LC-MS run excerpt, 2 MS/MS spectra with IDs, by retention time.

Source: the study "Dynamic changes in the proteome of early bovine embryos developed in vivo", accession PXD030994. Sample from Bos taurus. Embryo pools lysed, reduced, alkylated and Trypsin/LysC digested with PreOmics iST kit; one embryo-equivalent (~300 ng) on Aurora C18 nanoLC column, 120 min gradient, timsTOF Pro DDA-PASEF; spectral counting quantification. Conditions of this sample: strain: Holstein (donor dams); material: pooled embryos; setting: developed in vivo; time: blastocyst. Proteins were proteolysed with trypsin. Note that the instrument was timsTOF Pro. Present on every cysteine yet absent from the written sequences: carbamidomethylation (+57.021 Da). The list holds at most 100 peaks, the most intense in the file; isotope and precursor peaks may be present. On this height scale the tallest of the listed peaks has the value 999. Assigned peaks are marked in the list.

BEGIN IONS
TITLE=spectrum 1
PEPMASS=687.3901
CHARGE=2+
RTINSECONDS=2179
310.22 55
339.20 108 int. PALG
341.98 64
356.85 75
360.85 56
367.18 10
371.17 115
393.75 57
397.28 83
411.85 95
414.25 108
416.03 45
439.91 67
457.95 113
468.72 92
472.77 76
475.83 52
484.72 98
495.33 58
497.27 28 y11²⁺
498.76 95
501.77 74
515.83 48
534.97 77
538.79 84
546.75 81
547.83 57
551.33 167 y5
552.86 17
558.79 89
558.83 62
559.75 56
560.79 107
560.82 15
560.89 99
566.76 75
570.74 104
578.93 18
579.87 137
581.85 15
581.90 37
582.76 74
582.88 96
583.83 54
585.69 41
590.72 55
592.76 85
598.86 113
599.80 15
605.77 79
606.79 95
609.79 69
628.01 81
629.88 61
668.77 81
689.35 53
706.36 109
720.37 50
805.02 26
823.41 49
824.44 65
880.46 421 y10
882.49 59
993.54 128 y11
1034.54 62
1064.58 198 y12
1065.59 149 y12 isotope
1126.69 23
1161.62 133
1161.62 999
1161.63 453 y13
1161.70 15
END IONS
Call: LVPALGSGGAHGPLK
Estimated confidence: very likely
Precursor mass error: -12.4 ppm
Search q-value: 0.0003
From protein: Ribosomal RNA processing 1B (RRP1B, E1BKN1)
Residues the ladder does not order: L1-V2, G6-A10, H11-K15

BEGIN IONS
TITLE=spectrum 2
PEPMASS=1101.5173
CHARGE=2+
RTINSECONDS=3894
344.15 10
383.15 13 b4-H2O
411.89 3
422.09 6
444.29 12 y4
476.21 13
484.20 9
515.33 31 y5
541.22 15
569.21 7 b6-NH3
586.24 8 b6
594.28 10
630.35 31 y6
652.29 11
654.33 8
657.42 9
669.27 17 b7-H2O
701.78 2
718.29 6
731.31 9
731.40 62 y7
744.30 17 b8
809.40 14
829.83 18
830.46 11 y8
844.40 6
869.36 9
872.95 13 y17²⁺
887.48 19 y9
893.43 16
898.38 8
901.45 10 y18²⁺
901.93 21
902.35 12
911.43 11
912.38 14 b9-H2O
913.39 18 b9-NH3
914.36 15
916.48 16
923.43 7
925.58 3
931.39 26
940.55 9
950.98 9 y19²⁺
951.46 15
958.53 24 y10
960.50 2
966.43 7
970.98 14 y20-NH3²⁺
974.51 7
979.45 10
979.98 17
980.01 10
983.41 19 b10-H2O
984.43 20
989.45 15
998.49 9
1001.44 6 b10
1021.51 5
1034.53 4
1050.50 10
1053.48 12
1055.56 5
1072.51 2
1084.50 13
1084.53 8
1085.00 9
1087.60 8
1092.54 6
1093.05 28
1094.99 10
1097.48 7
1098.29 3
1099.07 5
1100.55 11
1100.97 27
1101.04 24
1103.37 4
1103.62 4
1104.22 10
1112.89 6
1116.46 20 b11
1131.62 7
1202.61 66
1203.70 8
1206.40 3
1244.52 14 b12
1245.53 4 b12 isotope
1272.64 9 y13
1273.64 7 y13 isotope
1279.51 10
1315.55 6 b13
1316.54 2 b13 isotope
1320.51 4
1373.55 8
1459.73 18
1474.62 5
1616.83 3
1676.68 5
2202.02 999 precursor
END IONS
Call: EDGVGQTGWADQAGVTDAGLVR
Estimated confidence: very likely
Precursor mass error: -6.7 ppm
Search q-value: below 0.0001
From protein: Tankyrase 1 binding protein 1 (TNKS1BP1, A0A3Q1N4H7)
Residues the ladder does not order: E1-G3, T7-G8, G19-R22